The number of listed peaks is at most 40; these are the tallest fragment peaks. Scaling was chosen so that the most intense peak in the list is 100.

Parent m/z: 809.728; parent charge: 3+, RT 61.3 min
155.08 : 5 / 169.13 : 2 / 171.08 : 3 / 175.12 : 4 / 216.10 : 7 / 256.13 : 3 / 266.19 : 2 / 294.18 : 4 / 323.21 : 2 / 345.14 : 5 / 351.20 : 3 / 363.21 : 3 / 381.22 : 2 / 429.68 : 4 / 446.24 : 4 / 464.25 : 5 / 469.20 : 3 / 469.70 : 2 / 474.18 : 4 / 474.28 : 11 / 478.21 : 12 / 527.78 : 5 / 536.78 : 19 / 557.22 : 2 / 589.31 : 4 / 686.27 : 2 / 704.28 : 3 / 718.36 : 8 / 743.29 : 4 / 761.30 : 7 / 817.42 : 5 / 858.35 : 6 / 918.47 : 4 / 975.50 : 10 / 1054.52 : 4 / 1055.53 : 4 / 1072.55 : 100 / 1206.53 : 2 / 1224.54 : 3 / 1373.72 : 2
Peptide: TNEETEGPPVSTIPGTVEDWLR [0.99]
Mods: none | Formula: C105H163N27O39 | Theoretical neutral mass: 2426.1601 Da | Explained intensity: 82% | Protein match: Venom dipeptidyl peptidase 4 (LOC113501552, A0A7E5WD01) | Protein's organism: Trichoplusia ni | Measured neutral mass: 2426.162 Da
Fragment assignments:
155.08 : 5 int GP / 169.13 : 2 ? / 171.08 : 3 ? / 175.12 : 4 y1 / 216.10 : 7 b2 / 256.13 : 3 int PGT / 266.19 : 2 ? / 294.18 : 4 int PPV / 323.21 : 2 ? / 345.14 : 5 b3 / 351.20 : 3 int GPPV / 363.21 : 3 ? / 381.22 : 2 int PPVS / 429.68 : 4 ? / 446.24 : 4 ? / 464.25 : 5 ? / 469.20 : 3 ? / 469.70 : 2 ? / 474.18 : 4 b4 / 474.28 : 11 y3 / 478.21 : 12 ? / 527.78 : 5 ? / 536.78 : 19 y9^2 / 557.22 : 2 b5-18 / 589.31 : 4 y4 / 686.27 : 2 b6-18 / 704.28 : 3 b6 / 718.36 : 8 y5 / 743.29 : 4 b7-18 / 761.30 : 7 b7 / 817.42 : 5 y6 / 858.35 : 6 b8 / 918.47 : 4 y7 / 975.50 : 10 y8 / 1054.52 : 4 ? / 1055.53 : 4 y9-17 / 1072.55 : 100 y9 / 1206.53 : 2 ? / 1224.54 : 3 b12-18 / 1373.72 : 2 y12

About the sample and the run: The sample under study is from Trichoplusia ni. Sample conditions: strain: High Five cells; material: purified recombinant human UBR4/KCMF1/CALM1 complex with copurified insect proteins; extract: HisTrap affinity and size-exclusion purification. Cleavage enzyme: trypsin. The instrument in this experiment was Orbitrap Exploris 480; ions were fragmented by HCD.